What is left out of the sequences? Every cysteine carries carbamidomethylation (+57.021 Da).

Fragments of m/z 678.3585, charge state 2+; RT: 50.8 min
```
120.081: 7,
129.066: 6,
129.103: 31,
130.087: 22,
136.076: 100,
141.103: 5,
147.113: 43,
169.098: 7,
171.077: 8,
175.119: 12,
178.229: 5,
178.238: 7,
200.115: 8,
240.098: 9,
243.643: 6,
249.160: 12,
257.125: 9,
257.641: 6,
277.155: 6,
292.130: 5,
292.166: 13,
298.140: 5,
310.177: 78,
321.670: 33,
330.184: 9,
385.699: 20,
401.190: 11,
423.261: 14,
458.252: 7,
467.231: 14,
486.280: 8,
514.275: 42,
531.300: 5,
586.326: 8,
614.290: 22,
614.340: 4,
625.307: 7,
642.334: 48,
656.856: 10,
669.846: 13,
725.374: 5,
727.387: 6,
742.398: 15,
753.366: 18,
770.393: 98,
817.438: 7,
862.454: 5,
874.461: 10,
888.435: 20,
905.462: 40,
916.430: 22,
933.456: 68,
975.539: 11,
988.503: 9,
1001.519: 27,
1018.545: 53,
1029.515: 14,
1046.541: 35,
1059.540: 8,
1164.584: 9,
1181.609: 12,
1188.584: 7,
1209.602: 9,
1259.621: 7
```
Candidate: (carb)-RGGSIQQYIYK (about even, 50%)
Measured neutral mass: 1354.702 Da
Assignments:
Y immonium 136.076
b7 770.393
y2 310.177
b8 933.456
a9 1018.545
b6 642.334
y1 147.113
b5 514.275
a8 905.462
b9 1046.541
b6++ 321.670
y1-H2O 129.103
b8-NH3 916.430
y1-NH3 130.087
b7++ 385.699
b7-NH3 753.366
a7 742.398
b8++ 467.231
b9-NH3 1029.515
y3 423.261
p-NH3++ 669.846
y2-H2O 292.166
internal YI-CO 249.160
a10 1181.609
b4 401.190
internal QQ 257.125
b10 1209.602
a5 486.280
b1 200.115
y4 586.326
b6-NH3 625.307
internal YI 277.155
b5++ 257.641
internal QY 292.130
a6 614.340

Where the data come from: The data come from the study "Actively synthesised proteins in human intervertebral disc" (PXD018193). Species sampled: Homo sapiens. Experimental condition: material: nucleus pulposus; treatment: ex vivo explant culture with heavy arginine and lysine in hypoxia (1% oxygen); time: 7 days; medium: arginine- and lysine-free alpha-MEM with 10% dialysed FBS, Arg6 and Lys4. The digesting enzyme was trypsin. Fragmentation: HCD; instrument: Orbitrap Fusion Lumos.